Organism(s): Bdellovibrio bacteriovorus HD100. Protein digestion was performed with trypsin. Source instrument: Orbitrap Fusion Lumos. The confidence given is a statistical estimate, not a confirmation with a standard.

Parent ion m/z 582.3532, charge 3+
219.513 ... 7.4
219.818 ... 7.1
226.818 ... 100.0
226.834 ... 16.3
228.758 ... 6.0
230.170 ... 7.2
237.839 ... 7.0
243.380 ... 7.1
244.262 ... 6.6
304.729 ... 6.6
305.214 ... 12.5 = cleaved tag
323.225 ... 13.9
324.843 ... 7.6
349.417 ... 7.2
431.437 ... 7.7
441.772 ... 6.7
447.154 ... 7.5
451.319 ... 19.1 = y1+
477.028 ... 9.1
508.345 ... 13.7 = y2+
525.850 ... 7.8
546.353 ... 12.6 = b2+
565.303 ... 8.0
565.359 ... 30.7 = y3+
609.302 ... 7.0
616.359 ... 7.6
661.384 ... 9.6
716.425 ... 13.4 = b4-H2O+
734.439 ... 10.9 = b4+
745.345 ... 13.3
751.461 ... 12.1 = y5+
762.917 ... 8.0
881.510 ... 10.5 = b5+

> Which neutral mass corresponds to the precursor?
(m/z − 1.00728) × 3 = 1744.038 Da.

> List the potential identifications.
{"[TMTpro]-IQTSFISVGGK[TMTpro]": 0.99}